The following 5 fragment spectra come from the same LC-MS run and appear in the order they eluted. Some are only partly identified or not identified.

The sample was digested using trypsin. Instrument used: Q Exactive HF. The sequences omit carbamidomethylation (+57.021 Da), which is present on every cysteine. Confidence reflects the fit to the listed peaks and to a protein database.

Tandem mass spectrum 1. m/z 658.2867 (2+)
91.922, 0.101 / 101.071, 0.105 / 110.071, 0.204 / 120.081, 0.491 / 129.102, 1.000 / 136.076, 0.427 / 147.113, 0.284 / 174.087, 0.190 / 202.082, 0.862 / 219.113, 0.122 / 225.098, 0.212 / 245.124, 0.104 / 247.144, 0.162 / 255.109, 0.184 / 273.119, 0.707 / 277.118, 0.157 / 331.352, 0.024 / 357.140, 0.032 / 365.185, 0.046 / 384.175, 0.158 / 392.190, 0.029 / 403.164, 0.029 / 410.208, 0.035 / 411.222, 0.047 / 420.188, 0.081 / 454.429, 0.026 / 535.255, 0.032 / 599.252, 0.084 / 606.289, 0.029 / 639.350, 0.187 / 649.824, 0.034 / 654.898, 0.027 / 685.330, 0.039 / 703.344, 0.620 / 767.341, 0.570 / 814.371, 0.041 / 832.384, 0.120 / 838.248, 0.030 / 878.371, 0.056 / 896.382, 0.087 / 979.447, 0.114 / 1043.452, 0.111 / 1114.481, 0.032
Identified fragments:
| m/z | ion |
|---|---|
| 147.113 | y1 +K |
| 365.185 | y3 +M[Oxidation]A |
| 767.341 | y7 |
| 384.175 | y7++ |
| 896.382 | y8 +E |
| 1043.452 | y9 +F |
| 1114.481 | y10 +A |
| 202.082 | b2 +NS |
| 273.119 | b3 +A |
| 420.188 | b4 +F |
| 129.102 | y1-H2O |
| 606.289 | y6-CH4SO |
| 703.344 | y7-CH4SO |
| 832.384 | y8-CH4SO |
| 878.371 | y8-H2O |
| 255.109 | b3-H2O |
| 403.164 | b4-NH3 |
| 174.087 | a2 |
| 245.124 | a3 |
| 392.190 | a4 |
| 219.113 | int. AF |
| 277.118 | int. FE |
| 120.081 | immonium F |
Proposed peptides:
- NSAFEPSSMM[Oxidation]AK (confidence 95%)
- NSAFEPSSM[Oxidation]MAK (confidence 5%)
Mass error: +0.3 ppm
Order not fixed by the main ion series: N1-S2, P6-M9, M10-A11

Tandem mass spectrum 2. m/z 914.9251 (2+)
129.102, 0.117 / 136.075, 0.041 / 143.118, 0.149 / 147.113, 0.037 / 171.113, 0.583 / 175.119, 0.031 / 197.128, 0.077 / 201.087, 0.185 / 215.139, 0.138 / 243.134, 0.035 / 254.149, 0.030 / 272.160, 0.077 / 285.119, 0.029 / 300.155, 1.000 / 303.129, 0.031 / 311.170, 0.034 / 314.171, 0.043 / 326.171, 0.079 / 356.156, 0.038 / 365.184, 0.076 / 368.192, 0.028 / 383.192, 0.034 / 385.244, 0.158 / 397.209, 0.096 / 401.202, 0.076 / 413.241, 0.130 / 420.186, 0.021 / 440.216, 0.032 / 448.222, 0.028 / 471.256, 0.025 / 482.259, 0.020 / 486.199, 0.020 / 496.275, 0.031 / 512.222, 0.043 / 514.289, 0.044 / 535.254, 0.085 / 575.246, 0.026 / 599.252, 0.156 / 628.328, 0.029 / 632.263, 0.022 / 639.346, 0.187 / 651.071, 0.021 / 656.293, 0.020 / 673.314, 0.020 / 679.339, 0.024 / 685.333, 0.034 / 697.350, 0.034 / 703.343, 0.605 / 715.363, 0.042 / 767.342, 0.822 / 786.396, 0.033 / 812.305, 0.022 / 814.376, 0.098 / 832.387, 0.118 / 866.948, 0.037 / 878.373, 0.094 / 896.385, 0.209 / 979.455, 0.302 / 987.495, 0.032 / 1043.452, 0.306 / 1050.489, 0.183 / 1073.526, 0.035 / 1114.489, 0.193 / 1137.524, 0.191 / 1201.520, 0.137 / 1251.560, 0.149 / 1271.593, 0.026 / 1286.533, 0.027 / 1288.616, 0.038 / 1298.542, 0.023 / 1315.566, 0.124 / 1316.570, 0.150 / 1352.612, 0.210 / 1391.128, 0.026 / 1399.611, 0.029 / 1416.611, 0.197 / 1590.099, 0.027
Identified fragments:
| m/z | ion |
|---|---|
| 147.113 | y1 +K |
| 365.184 | y3 +M[Oxidation]A |
| 767.342 | y7 |
| 896.385 | y8 +E |
| 1043.452 | y9 +F |
| 1114.489 | y10 +A |
| 1201.520 | y11 +S |
| 1315.566 | y12 +N |
| 1416.611 | y13 +T |
| 171.113 | b2 +VA |
| 300.155 | b3 +E |
| 413.241 | b4 +I |
| 514.289 | b5 +T |
| 628.328 | b6 +N |
| 715.363 | b7 +S |
| 786.396 | b8 +A |
| 129.102 | y1-H2O |
| 703.343 | y7-CH4SO |
| 832.387 | y8-CH4SO |
| 878.373 | y8-H2O |
| 979.455 | y9-CH4SO |
| 1050.489 | y10-CH4SO |
| 1137.524 | y11-CH4SO |
| 1251.560 | y12-CH4SO |
| 1298.542 | y12-NH3 |
| 1352.612 | y13-CH4SO |
| 496.275 | b5-H2O |
| 697.350 | b7-H2O |
| 143.118 | a2 |
| 272.160 | a3 |
| 385.244 | a4 |
| 197.128 | int. IT-H2O |
| 201.087 | int. AE |
| 215.139 | int. IT |
| 243.134 | int. EI |
| 285.119 | int. TNS-H2O |
| 303.129 | int. TNS |
| 314.171 | int. AEI |
| 420.186 | int. NSAF |
| 1316.570 | y12 isotope |
Proposed peptides:
- VAEITNSAFEPSSMM[Oxidation]AK (confidence 95%)
Mass error: -1.4 ppm
Order not fixed by the main ion series: V1-A2, P11-M14, M15-A16

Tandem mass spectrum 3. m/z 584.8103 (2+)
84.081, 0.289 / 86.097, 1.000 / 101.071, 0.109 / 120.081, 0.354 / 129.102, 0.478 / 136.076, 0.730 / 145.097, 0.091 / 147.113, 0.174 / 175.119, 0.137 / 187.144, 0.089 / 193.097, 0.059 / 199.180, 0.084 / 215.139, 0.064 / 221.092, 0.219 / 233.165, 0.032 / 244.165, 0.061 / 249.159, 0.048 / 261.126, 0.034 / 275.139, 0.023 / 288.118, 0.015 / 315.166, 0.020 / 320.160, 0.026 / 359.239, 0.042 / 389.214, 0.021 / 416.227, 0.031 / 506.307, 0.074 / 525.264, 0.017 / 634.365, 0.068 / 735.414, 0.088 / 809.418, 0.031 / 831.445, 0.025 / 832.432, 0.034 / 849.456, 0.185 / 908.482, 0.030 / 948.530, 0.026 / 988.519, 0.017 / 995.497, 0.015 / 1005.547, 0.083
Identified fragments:
| m/z | ion |
|---|---|
| 359.239 | y3 +VAR[Methyl] |
| 506.307 | y4 +F |
| 634.365 | y5 +Q |
| 735.414 | y6 +T |
| 849.456 | y7 +N |
| 948.530 | y8 +V |
| 1005.547 | y9 +G |
| 221.092 | b2 +YG |
| 320.160 | b3 +V |
| 831.445 | y7-H2O |
| 832.432 | y7-NH3 |
| 416.227 | y7-H2O++ |
| 988.519 | y9-NH3 |
| 193.097 | a2 |
| 315.166 | int. VNT |
| 101.071 | immonium Q |
| 120.081 | immonium F |
| 136.076 | immonium Y |
Proposed peptides:
- YGVNTQFVAR[Methyl] (confidence 35%)

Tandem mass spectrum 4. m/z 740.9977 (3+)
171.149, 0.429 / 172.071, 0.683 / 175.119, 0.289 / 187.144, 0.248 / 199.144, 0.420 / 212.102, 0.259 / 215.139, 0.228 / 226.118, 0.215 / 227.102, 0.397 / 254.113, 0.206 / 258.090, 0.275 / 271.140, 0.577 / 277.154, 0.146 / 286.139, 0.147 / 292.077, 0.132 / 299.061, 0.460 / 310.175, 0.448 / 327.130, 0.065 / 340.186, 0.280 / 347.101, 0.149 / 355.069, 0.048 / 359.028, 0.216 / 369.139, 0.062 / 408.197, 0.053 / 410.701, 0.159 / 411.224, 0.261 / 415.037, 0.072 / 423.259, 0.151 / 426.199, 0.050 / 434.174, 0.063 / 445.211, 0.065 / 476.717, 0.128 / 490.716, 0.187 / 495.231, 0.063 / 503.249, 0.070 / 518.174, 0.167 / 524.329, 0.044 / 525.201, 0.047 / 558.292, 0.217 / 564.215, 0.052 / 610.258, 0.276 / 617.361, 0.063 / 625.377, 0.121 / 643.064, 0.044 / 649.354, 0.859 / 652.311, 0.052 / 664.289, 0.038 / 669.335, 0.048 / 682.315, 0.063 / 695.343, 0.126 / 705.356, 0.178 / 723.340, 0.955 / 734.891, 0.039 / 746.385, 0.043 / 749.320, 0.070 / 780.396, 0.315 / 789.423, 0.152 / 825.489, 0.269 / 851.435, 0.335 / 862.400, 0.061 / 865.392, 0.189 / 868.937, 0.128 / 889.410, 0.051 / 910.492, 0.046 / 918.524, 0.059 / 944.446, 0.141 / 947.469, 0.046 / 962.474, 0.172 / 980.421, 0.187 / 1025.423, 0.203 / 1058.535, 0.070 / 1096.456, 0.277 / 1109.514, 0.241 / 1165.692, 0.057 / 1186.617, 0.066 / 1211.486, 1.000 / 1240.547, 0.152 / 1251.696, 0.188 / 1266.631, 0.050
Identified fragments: none
Proposed peptides: unidentified

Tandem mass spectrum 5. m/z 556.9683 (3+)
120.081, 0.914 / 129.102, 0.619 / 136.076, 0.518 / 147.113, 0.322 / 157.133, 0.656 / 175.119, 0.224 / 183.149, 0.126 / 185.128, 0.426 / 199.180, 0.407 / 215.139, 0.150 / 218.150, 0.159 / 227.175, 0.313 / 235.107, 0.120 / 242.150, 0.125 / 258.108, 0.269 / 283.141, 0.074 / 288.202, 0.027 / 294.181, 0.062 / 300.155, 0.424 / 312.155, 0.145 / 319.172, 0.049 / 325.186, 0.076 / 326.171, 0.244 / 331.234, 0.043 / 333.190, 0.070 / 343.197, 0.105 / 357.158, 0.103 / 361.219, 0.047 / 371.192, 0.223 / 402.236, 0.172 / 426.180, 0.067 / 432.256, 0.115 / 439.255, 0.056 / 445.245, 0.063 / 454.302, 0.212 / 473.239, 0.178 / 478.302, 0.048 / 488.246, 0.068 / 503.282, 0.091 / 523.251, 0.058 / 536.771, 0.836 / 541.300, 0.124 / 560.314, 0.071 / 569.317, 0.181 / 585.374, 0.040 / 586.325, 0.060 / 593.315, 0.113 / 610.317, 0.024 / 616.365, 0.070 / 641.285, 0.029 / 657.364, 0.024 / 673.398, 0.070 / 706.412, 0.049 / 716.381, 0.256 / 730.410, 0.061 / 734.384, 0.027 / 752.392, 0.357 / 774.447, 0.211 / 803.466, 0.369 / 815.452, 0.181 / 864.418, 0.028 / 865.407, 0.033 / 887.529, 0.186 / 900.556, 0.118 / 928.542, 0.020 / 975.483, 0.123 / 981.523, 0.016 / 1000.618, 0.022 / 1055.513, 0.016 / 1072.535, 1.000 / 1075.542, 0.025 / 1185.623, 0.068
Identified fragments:
| m/z | ion |
|---|---|
| 175.119 | y1 +R |
| 333.190 | y3 +SA |
| 432.256 | y4 +V |
| 569.317 | y5 +H |
| 716.381 | y6 +F |
| 815.452 | y7 +V |
| 975.483 | y8 +C |
| 488.246 | y8++ |
| 1072.535 | y9 +P |
| 536.771 | y9++ |
| 1185.623 | y10 +I |
| 593.315 | y10++ |
| 185.128 | b2 +IA |
| 242.150 | b3 +G |
| 371.192 | b4 +E |
| 1055.513 | y9-NH3 |
| 610.317 | b11-H2O++ |
| 157.133 | a2 |
| 343.197 | a4 |
| 199.180 | int. LI-CO |
| 227.175 | int. LI |
| 258.108 | int. AGE |
| 300.155 | int. GEL |
| 357.158 | int. PCV |
| 641.285 | int. PCVFH |
| 120.081 | immonium F |
Proposed peptides:
- IAGELIPCVFHVSAR (confidence 75%)